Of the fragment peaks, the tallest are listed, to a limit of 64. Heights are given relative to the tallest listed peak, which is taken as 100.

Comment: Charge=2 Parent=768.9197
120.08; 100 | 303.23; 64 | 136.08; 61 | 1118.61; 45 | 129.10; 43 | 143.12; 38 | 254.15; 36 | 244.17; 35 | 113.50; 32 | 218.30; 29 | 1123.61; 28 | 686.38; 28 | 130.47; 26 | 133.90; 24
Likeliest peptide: KDLGWKWIHEPK 60%
Measured neutral mass: 1535.825 Da
Marked peaks:
120.08; 100 <unknown> | 303.23; 64 <unknown> | 136.08; 61 <unknown> | 1118.61; 45 <unknown> | 129.10; 43 <y1-18> | 143.12; 38 <unknown> | 254.15; 36 <unknown> | 244.17; 35 <y2> | 113.50; 32 <unknown> | 218.30; 29 <unknown> | 1123.61; 28 <y8> | 686.38; 28 <unknown> | 130.47; 26 <unknown> | 133.90; 24 <unknown>

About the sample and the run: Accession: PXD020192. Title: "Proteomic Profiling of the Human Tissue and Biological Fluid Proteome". The sample derives from Homo sapiens. Experimental condition: material: frontal cortex; clinical group: normal. Enzyme: trypsin. How were the spectra acquired? On Q Exactive HF, using HCD.